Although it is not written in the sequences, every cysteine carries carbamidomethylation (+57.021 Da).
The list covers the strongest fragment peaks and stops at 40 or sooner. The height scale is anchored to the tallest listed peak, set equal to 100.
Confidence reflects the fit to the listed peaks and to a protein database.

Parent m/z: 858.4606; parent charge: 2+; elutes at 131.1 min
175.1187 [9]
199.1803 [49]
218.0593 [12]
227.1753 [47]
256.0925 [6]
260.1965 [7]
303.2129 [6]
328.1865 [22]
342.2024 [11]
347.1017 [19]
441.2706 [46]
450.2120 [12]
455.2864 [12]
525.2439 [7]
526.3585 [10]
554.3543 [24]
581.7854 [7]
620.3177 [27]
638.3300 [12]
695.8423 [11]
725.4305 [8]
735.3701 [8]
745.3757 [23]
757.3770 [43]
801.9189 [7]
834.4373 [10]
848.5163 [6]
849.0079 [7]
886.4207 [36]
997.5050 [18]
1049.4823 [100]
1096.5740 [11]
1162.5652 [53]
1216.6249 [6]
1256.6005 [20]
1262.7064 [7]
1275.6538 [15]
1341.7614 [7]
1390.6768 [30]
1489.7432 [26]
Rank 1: LIVDLIYEHGISGMR (prob. 0.99)
Formula: C77H126N20O22S
Mass error: -0.6 ppm
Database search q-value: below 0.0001
Protein's organism: Aquifex aeolicus
Measured neutral mass: 1714.907 Da
Interpreted peaks: [(1049.48, "y9"), (1162.57, "y10"), (199.18, "a2"), (227.18, "b2"), (441.27, "b4"), (757.38, "y7"), (886.42, "y8"), (1390.68, "y12"), (620.32, "y6"), (1489.74, "y13"), (554.35, "b5"), (745.38, "y13++"), (328.19, "internal IVD"), (1275.65, "y11"), (638.33, "y11++"), (450.21, "y4"), (695.84, "y12++"), (342.20, "internal DLI"), (526.36, "a5"), (175.12, "y1"), (525.24, "y9++"), (801.92, "y14++"), (581.79, "y10++")]
Probably co-isolated: GCEICVYVCSDLLK/2 at m/z 858.39, with b2 218.06, y2 260.20, b3 347.10, y6 735.37, y7 834.44, y8 997.51, y9 1096.57, y10 1256.60

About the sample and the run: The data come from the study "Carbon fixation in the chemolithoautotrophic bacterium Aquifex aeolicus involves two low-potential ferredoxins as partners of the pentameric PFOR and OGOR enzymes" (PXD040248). The sample derives from Aquifex aeolicus. Sample conditions: strain: VF5; material: cells; medium: SME mineral medium with thiosulfate under H2/CO2; time: late exponential phase; extract: total protein extract (5% SDS), S-Trap digestion. The sample was digested using trypsin. Instrument and fragmentation method: Q Exactive, HCD.